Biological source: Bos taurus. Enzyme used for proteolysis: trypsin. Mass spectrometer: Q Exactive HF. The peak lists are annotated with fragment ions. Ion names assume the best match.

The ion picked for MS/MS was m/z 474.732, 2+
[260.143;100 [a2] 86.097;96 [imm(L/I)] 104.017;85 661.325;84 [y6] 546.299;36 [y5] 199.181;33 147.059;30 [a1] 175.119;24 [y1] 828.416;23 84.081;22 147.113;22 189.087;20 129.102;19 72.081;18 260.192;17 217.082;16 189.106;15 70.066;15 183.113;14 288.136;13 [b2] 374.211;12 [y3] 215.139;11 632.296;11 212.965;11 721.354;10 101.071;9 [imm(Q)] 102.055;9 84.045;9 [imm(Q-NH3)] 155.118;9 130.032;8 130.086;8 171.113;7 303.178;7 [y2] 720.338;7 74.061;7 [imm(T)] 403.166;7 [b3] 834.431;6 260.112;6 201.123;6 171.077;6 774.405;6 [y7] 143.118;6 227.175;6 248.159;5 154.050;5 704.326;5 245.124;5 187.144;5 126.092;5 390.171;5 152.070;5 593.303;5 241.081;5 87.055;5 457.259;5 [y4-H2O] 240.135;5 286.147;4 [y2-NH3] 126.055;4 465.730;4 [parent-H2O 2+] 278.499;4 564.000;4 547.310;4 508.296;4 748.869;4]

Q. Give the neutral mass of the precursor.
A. It is 947.449 Da, since (m/z − 1.00728) × 2 gives that value.

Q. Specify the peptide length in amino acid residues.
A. Number of residues: 8.

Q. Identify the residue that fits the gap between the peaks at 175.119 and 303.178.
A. The observed gap, 128.059, agrees with the residue mass of glutamine (Q), 128.059.

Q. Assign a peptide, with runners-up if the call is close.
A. C[Propionamide]LDATAQR
Match confidence: 99%
Other contenders: n/a

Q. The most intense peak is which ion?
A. The peak at m/z 260.143 comes from a2, that is, the first 2 residues (CL), charge 1+, minus CO.

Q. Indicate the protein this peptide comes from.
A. Medium-chain acyl-CoA ligase ACSF2, mitochondrial (ACSF2, Q17QJ1), residues 77 to 84.